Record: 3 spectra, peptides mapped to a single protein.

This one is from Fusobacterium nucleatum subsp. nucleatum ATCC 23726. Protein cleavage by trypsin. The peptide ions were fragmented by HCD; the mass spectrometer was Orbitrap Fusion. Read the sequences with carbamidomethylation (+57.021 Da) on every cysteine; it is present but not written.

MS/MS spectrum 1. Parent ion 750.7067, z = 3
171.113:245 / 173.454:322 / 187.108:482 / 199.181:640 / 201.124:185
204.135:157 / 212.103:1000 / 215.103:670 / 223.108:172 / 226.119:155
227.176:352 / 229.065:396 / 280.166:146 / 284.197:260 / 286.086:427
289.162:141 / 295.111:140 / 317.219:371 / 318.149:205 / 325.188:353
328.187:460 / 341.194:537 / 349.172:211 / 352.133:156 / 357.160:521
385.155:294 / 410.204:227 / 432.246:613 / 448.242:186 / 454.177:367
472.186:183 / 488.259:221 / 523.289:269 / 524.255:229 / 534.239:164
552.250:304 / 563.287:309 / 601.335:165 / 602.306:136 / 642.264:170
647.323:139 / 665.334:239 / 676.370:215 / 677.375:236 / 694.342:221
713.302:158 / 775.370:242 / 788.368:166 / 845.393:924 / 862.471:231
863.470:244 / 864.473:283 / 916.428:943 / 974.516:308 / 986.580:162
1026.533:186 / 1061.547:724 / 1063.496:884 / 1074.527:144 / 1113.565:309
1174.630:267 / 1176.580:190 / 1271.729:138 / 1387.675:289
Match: ISFM[Oxidation]GLPTPNIFAGGENFHGK [0.99]
Fragment assignments:
204.14  y2
341.19  y3
488.26  y4
602.31  y5
788.37  y7
845.39  y8
916.43  y9
1063.50  y10
1176.58  y11
1387.68  y13
694.34  y13++
201.12  b2
552.25  b5
665.33  b6
1074.53  b10
187.11  y2-NH3
534.24  b5-H2O
601.34  b6-CH4SO
647.32  b6-H2O
524.26  a5
318.15  internal M[Oxidation]GL
325.19  internal PNI
352.13  internal FM[Oxidation]G
410.20  internal PTPN
523.29  internal PTPNI
Probably co-isolated: DVLLSGGDALLVSDK, charge 2, m/z 751.41; its peaks: b2 215.10, b3 328.19, y3 349.17, y4 448.24, y10 974.52, y11 1061.55, y12 1174.63

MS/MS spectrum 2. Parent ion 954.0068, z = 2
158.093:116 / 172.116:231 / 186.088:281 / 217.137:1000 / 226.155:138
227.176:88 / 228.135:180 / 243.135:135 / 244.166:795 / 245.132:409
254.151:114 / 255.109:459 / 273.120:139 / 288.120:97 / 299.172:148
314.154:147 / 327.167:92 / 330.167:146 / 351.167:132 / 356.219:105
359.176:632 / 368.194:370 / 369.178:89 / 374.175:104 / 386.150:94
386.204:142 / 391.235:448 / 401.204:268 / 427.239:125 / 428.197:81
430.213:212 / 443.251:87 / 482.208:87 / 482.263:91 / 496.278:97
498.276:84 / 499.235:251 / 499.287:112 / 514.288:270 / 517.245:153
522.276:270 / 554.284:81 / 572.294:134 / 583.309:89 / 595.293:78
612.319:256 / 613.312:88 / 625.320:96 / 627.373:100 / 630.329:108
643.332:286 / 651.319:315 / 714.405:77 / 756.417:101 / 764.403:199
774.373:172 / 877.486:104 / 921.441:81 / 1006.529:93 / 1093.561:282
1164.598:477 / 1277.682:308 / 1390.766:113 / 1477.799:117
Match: MINASLIASEIIEMFPK [0.99]
Fragment assignments:
244.17  y2
391.24  y3
522.28  y4
651.32  y5
764.40  y6
877.49  y7
1006.53  y8
1093.56  y9
1164.60  y10
1277.68  y11
1390.77  y12
1477.80  y13
245.13  b2
359.18  b3
430.21  b4
517.25  b5
630.33  b6
226.16  y2-H2O
499.24  b5-H2O
612.32  b6-H2O
217.14  a2
158.09  internal NA-CO
186.09  internal NA
227.18  internal LI
228.14  internal IN
243.14  internal EI
255.11  internal NAS-H2O
273.12  internal NAS
288.12  internal ASE
299.17  internal INA
330.17  internal SEI
356.22  internal EII
374.18  internal IEM
386.20  internal INAS
401.20  internal IASE
443.25  internal SEII

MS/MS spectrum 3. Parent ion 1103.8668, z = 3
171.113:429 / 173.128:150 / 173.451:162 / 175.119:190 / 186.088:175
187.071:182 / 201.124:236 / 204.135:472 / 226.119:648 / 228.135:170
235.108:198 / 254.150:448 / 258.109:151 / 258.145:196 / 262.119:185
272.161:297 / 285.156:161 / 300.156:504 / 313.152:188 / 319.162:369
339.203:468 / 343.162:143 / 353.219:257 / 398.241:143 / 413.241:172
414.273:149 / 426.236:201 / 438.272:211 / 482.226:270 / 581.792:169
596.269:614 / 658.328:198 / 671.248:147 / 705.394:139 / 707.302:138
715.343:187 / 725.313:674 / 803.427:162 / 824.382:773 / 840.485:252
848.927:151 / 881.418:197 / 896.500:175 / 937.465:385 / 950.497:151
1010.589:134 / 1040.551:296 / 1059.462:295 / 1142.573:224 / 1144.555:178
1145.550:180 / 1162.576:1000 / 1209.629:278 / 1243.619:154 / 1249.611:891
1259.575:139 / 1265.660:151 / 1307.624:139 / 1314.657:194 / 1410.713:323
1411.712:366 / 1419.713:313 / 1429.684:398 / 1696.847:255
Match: VATVGFIAHMDTADFNAEGISPQIVENYDGK [0.99]
Fragment assignments:
204.14  y2
319.16  y3
482.23  y4
596.27  y5
725.31  y6
824.38  y7
937.47  y8
1162.58  y10
581.79  y10++
1249.61  y11
1419.71  y13
171.11  b2
272.16  b3
896.50  b9
1142.57  b11
1243.62  b12
1314.66  b13
1429.68  b14
715.34  b14++
881.42  b17++
707.30  y6-H2O
1145.55  y10-NH3
254.15  b3-H2O
353.22  b4-H2O
173.13  internal TV-CO
186.09  internal NA
187.07  internal AD
201.12  internal TV
226.12  internal PQ
258.11  internal AEG
258.15  internal TVG
262.12  internal FN
300.16  internal EGI
313.15  internal SPQ
339.20  internal PQI
343.16  internal VEN
426.24  internal ISPQ
438.27  internal PQIV

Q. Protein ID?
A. Peptidase T (pepT, P58794).

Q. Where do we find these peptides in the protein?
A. VATVGFIAHMDTADFNAEGISPQIVENYDGK (75-105), MINASLIASEIIEMFPK (237-253), ISFMGLPTPNIFAGGENFHGK (366-386).

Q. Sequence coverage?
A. 69 of 412 amino acid residues (17%).